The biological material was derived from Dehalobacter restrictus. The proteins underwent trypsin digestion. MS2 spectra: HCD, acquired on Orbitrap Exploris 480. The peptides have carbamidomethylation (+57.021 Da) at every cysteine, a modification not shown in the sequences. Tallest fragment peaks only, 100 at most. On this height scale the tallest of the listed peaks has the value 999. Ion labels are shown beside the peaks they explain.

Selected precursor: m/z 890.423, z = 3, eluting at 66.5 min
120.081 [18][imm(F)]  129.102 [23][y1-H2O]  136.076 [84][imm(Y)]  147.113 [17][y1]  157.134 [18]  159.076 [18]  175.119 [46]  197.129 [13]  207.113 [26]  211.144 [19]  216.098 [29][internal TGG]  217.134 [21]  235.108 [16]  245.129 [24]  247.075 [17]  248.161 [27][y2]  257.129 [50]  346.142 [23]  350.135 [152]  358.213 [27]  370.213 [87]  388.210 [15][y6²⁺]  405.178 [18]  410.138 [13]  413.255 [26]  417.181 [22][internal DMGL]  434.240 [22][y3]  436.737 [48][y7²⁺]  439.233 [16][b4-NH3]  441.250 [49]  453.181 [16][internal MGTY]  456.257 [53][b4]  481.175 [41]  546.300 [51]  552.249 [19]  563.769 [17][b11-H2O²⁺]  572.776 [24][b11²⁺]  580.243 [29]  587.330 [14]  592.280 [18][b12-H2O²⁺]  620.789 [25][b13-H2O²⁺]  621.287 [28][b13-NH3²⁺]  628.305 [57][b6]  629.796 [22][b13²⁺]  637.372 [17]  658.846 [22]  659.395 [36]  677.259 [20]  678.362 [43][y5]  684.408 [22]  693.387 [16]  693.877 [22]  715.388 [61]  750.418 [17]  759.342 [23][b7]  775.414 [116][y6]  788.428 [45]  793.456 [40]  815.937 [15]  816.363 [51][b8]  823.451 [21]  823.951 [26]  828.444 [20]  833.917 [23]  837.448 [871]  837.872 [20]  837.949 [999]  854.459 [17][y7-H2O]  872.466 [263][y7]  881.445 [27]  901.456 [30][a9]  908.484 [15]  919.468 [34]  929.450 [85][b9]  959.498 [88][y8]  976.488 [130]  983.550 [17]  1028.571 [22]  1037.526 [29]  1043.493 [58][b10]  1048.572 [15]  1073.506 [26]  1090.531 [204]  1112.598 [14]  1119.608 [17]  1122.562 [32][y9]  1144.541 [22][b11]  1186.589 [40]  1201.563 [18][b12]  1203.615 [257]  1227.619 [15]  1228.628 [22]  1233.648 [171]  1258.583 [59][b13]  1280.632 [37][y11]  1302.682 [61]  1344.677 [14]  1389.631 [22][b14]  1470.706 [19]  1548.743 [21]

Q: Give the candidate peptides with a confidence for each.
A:
1. RALDGDMGLNTGGMGTYSPPPFWTK: firm

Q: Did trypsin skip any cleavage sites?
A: 1 altogether: after R1.